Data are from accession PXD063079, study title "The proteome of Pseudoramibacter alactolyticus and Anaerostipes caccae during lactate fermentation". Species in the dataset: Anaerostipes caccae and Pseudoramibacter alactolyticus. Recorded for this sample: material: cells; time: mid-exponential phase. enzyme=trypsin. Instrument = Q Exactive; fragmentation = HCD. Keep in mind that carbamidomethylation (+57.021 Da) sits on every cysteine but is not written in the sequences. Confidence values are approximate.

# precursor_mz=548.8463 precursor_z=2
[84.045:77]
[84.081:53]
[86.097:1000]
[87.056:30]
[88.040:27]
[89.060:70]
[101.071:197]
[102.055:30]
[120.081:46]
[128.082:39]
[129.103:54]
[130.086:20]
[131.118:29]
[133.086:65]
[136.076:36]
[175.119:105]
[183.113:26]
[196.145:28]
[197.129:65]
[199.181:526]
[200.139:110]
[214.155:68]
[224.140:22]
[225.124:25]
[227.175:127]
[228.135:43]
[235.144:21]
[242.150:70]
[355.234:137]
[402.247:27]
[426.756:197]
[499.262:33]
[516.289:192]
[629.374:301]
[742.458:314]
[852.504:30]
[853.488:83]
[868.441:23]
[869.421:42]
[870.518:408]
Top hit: LIQIINNLR
Match confidence: 0.99
Modifications: none
Elemental formula: C49H89N15O13
Species: Anaerostipes caccae
Assignments: {"imm Q-NH3": 84.045, "imm L/I": 86.097, "imm N": 87.056, "imm Q": 101.071, "y1": 175.119, "a2": 199.181, "internal IN-CO": 200.139, "internal IQ-CO": 214.155, "b2": 227.175, "internal IN": 228.135, "internal IQ": 242.150, "b3": 355.234, "y3": 402.247, "y4-NH3": 499.262, "y4": 516.289, "y5": 629.374, "y6": 742.458, "y7-NH3": 853.488, "y7": 870.518}